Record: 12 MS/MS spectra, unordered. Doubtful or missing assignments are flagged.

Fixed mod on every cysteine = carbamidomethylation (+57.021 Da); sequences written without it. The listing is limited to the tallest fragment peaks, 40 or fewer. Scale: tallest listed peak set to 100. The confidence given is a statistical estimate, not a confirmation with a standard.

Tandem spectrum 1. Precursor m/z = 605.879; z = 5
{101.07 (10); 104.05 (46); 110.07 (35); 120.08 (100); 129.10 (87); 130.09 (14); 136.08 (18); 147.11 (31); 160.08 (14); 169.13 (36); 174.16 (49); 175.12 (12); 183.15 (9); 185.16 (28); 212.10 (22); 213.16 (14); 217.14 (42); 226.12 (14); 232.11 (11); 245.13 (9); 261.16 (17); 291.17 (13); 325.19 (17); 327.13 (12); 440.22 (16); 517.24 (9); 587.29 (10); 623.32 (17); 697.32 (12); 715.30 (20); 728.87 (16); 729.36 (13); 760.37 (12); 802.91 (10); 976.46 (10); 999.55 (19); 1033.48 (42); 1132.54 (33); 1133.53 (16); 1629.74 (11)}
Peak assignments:
147.11 y1 +K
261.16 y2 +N
129.10 y1-H2O
130.09 y1-NH3
1133.53 y19-NH3^2
101.07 immonium Q
104.05 immonium M
110.07 immonium H
120.08 immonium F
136.08 immonium Y
Best match: MTNHCVFSANEDHETIRNYAQVFNK [possible, 60%]

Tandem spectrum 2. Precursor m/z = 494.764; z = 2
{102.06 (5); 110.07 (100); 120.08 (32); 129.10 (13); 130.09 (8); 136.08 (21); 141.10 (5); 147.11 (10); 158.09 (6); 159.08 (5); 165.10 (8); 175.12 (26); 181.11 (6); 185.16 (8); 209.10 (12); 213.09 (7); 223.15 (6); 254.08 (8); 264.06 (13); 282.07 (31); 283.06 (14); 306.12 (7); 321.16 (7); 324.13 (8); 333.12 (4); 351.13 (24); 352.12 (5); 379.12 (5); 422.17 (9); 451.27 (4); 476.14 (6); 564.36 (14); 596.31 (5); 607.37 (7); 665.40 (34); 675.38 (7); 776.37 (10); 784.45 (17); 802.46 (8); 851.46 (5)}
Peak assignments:
175.12 y1 +R
451.27 y3 +IY
564.36 y4 +L
665.40 y5 +T
802.46 y6 +H
324.13 b3 +DAH
158.09 y1-NH3
321.16 y2-NH3
784.45 y6-H2O
306.12 b3-H2O
159.08 a2
181.11 int AH-CO
209.10 int AH
110.07 immonium H
136.08 immonium Y
Best match: DAHTLIYR [confident, 99%]

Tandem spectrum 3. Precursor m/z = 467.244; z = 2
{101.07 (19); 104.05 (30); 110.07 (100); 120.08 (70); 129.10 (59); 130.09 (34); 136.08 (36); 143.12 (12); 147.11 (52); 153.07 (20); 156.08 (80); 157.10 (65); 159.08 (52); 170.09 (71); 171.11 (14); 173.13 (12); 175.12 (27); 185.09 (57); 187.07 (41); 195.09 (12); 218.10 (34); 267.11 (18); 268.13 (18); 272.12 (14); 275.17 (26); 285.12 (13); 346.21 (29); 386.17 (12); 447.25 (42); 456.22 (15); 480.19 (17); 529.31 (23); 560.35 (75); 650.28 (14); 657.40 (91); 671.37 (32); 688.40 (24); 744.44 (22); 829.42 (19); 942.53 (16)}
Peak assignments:
147.11 y1 +K
275.17 y3 +GA
346.21 y4 +A
447.25 y5 +T
560.35 y6 +L
688.40 y7 +Q
129.10 y1-H2O
130.09 y1-NH3
671.37 y7-NH3
218.10 a2
101.07 immonium Q
104.05 immonium M
Best match: NMQLTAGAK [confident, 99%]

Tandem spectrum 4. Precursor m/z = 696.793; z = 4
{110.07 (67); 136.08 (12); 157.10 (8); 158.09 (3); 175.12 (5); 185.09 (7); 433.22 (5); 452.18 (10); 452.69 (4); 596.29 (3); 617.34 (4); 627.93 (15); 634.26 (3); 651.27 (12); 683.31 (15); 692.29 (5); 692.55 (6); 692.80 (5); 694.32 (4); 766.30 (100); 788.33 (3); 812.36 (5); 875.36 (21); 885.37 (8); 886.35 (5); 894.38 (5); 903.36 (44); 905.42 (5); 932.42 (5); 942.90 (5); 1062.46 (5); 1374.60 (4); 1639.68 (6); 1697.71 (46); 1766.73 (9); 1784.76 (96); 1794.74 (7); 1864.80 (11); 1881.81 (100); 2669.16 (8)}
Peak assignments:
175.12 y1 +R
433.22 y4 +GNS
596.29 y5 +Y
683.31 y6 +S
812.36 y7 +E
1062.46 y9 +SY
1697.71 y15
1784.76 y16 +S
1881.81 y17 +P
627.93 y17^3
2669.16 y23
651.27 b5
766.30 b6 +D
903.36 b7 +H
452.18 b7^2
158.09 y1-NH3
1766.73 y16-H2O
1864.80 y17-NH3
932.42 y17-H2O^2
885.37 b7-H2O
886.35 b7-NH3
875.36 a7
692.29 precursor-H2O^4
692.55 precursor-NH3^4
110.07 immonium H
136.08 immonium Y
692.80 precursor-NH3^4 13C
Best match: DREYSDHPSGGSYRDSYESYGNSR [possible, 55%] or ERDYSDHPSGGSYRDSYESYGNSR [possible, 40%]
More than one peptide fits the precursor and some of the fragments.

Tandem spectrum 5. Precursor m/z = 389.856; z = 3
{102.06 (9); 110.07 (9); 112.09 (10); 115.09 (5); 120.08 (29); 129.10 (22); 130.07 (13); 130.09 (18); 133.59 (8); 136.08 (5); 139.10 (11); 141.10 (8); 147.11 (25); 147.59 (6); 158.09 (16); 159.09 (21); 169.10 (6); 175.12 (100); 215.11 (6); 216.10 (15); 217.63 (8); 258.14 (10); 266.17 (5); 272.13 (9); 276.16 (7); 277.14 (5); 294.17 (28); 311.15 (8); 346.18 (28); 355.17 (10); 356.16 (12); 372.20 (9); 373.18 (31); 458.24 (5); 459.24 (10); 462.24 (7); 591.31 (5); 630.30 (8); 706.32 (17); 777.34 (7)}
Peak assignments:
147.11 y1 +K
276.16 y2 +E
462.24 y3 +W
777.34 y6 +AED
294.17 b2 +RH
147.59 b2^2
706.32 b6
129.10 y1-H2O
130.09 y1-NH3
258.14 y2-H2O
277.14 b2-NH3
266.17 a2
102.06 immonium E
110.07 immonium H
112.09 immonium R-NH3
159.09 immonium W
Best match: RHPAEDWEK [confident, 99%]

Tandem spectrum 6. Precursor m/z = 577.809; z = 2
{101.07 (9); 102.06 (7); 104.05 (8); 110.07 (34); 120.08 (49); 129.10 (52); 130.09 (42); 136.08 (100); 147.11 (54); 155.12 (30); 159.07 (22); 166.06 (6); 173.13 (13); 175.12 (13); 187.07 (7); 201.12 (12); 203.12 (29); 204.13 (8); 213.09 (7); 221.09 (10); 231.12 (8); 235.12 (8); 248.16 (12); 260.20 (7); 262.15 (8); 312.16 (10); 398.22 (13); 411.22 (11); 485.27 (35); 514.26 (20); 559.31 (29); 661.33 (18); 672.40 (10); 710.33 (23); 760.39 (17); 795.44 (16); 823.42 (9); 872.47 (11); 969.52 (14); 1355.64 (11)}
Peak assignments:
147.11 y1 +K
248.16 y2 +T
559.31 y5 +PDV
672.40 y6 +L
221.09 b2 +YG
129.10 y1-H2O
130.09 y1-NH3
312.16 int PDV
136.08 immonium Y
Best match: YGYVLPDVTK [confident, 99%]

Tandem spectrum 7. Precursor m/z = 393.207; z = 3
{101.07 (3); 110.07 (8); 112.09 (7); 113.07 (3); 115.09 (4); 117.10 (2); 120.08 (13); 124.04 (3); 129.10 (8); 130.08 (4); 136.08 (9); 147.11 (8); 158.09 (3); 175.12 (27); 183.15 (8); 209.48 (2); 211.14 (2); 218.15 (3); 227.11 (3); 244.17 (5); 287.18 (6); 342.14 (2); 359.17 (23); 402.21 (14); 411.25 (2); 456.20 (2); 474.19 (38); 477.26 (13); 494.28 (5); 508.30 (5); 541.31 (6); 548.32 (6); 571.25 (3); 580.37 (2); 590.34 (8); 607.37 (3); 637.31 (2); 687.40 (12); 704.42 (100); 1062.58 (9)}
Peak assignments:
175.12 y1 +R
494.28 y3 +YR
607.37 y4 +L
704.42 y5 +P
1062.58 y8 +SRD
359.17 b3 +DSR
474.19 b4 +D
571.25 b5 +P
158.09 y1-NH3
477.26 y3-NH3
590.34 y4-NH3
687.40 y5-NH3
342.14 b3-NH3
183.15 int PL-CO
211.14 int PL
112.09 immonium R-NH3
136.08 immonium Y
Best match: DSRDPLYRR [confident, 99%]

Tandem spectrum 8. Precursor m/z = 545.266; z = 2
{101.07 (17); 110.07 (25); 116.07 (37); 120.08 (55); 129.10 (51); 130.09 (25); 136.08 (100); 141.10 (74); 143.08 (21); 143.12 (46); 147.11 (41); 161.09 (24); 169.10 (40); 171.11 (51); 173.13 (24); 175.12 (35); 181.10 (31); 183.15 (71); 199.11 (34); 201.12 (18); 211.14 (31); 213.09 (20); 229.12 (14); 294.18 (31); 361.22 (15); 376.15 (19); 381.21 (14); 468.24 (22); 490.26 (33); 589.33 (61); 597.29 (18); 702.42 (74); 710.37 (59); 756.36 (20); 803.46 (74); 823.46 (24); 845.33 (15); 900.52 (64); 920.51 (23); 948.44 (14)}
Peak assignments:
147.11 y1 +K
381.21 y3 +FS
756.36 y6 +PDY
171.11 b2 +AV
129.10 y1-H2O
130.09 y1-NH3
143.12 a2
376.15 int YPD
120.08 immonium F
136.08 immonium Y
Best match: AVYPDYFSK [confident, 98%]

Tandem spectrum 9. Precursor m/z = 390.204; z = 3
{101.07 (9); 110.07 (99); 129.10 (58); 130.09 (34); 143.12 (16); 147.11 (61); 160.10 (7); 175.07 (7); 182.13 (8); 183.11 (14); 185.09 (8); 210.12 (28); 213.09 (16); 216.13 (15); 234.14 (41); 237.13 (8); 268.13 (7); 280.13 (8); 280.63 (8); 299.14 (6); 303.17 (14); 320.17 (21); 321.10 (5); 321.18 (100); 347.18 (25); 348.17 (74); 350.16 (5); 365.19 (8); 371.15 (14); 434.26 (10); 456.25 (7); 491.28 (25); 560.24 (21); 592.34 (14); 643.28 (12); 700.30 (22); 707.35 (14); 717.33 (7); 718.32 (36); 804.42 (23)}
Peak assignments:
147.11 y1 +K
234.14 y2 +S
321.18 y3 +S
434.26 y4 +I
491.28 y5 +G
592.34 y6 +T
707.35 y7 +D
804.42 y8 +P
365.19 b3 +QVH
129.10 y1-H2O
130.09 y1-NH3
216.13 y2-H2O
303.17 y3-H2O
210.12 b2-H2O
347.18 b3-H2O
348.17 b3-NH3
560.24 b5-NH3
280.13 b5-H2O^2
280.63 b5-NH3^2
717.33 b7-H2O
718.32 b7-NH3
101.07 a1
175.07 int SS
185.09 int PD-CO
213.09 int PD
237.13 int VH
110.07 immonium H
Best match: QVHPDTGISSK [confident, 99%]

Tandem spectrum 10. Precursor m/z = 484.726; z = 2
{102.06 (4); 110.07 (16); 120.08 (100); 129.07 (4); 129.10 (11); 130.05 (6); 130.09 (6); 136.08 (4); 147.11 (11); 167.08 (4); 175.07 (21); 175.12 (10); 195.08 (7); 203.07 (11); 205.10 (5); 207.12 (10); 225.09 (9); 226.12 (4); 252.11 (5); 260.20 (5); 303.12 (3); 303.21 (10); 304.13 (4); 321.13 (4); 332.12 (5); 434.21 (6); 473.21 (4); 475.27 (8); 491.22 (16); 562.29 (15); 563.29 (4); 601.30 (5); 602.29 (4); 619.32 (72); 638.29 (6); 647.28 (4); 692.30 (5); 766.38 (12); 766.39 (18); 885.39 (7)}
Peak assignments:
147.11 y1 +K
303.21 y2 +R
475.27 y4 +GD
562.29 y5 +S
619.32 y6 +G
766.38 y7 +F
203.07 b2 +DS
129.10 y1-H2O
130.09 y1-NH3
601.30 y6-H2O
602.29 y6-NH3
332.12 b3-H2O
175.07 a2
205.10 int FG
120.08 immonium F
Best match: DSFGSGDRK [confident, 99%]

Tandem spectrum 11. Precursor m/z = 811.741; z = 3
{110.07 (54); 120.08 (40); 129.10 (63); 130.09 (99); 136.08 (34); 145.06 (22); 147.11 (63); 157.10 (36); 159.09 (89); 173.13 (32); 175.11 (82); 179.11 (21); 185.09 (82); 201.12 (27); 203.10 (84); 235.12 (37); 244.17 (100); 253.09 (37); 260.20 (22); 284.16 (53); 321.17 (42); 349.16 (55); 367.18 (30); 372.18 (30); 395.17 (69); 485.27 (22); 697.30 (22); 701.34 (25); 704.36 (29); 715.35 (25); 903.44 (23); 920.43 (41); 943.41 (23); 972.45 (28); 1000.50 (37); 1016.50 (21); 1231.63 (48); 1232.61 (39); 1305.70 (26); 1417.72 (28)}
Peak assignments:
147.11 y1 +K
260.20 y2 +I
704.36 y5 +EEW
920.43 y7 +TD
1231.63 y10 +PTL
1417.72 y11 +W
203.10 b2 +TT
903.44 b8
1016.50 b9 +I
129.10 y1-H2O
130.09 y1-NH3
185.09 b2-H2O
284.16 b3-H2O
175.11 a2
173.13 int TV-CO
201.12 int TV
235.12 int PH
372.18 int PHH
110.07 immonium H
159.09 immonium W
Best match: TTVTEPHHIWPTLTDEEWIK [probable, 90%]

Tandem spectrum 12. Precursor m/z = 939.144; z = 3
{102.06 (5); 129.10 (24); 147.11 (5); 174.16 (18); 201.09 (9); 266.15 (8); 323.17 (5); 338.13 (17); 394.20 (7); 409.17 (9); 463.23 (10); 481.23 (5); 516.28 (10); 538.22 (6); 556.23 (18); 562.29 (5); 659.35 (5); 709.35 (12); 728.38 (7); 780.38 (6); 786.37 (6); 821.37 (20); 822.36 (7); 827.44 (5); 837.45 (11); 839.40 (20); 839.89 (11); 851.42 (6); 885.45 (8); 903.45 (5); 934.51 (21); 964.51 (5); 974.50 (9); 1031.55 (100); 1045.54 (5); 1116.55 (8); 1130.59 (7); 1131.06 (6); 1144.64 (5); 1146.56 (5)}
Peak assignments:
147.11 y1 +K
837.45 y7
934.51 y8 +P
1031.55 y9 +P
516.28 y9^2
1144.64 y10 +L
556.23 b5
821.37 b8 +PPA
129.10 y1-H2O
338.13 b3-H2O
409.17 b4-H2O
538.22 b5-H2O
102.06 a1
201.09 int EA
266.15 int PPA
323.17 int PPQ
463.23 int PVEH
562.29 int PAPPQA
Best match: EPEAEPPAPPQASVEAALPPPVEHEVK [probable, 90%]

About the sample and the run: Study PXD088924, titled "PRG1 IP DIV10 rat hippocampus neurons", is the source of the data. Sampled organism(s): Rattus norvegicus. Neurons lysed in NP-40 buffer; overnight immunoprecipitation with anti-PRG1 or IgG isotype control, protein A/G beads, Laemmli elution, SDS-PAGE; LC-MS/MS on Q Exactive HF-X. Proteolysis was carried out with trypsin. Source instrument: Q Exactive HF-X. Where isotope peaks gave a fragment's charge, it was converted to its singly charged m/z.